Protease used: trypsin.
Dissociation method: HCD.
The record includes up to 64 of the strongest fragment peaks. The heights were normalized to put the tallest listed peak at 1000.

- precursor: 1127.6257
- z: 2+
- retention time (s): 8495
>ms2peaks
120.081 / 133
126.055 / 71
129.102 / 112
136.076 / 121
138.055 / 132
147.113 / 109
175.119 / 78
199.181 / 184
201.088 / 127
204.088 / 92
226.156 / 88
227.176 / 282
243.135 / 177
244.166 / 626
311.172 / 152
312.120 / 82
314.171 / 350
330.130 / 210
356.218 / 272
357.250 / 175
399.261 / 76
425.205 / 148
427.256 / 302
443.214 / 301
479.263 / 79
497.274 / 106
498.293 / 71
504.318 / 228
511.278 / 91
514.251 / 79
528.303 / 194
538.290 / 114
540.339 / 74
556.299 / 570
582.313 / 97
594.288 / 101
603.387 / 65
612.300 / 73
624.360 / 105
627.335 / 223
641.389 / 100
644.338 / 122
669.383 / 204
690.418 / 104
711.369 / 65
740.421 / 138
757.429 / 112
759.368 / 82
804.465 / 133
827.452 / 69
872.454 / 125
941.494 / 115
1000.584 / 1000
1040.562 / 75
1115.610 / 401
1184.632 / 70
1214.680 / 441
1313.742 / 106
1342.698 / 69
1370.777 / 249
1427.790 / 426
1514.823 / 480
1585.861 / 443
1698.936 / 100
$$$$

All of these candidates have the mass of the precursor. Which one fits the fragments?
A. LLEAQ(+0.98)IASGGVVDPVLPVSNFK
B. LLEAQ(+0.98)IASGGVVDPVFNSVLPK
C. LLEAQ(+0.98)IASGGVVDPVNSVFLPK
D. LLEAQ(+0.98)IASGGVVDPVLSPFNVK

Choice C (LLEAQ(+0.98)IASGGVVDPVNSVFLPK). Compare the matched b and y ions: 20 for A, 22 for B, 25 for C and 20 for D.

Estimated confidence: 99%
Ions assigned: [(1000.58, "y9"), (244.17, "y2"), (556.30, "b5"), (1514.82, "y15"), (1585.86, "y16"), (1214.68, "y11"), (1427.79, "y14"), (1115.61, "y10"), (314.17, "int(LEA)"), (427.26, "b4"), (443.21, "int(LEAQ(+0.98))"), (227.18, "b2"), (356.22, "b3"), (1370.78, "y13"), (504.32, "y4"), (330.13, "int(EAQ(+0.98))"), (669.38, "b6"), (528.30, "a5"), (199.18, "a2"), (243.14, "int(LE)"), (357.25, "y3"), (311.17, "int(PVN)"), (740.42, "b7"), (120.08, "imm(F)"), (804.47, "y7"), (201.09, "int(EA)"), (644.34, "int(PVNSVF)"), (941.49, "b10"), (538.29, "b5-H2O"), (129.10, "y1-H2O"), (147.11, "y1"), (1313.74, "y12"), (497.27, "int(PVNSV)"), (690.42, "y6"), (1698.94, "y17"), (641.39, "a6"), (226.16, "y2-H2O"), (312.12, "int(EAQ(+0.98)-H2O)"), (399.26, "a4"), (1040.56, "b11"), (827.45, "b8"), (603.39, "y5")]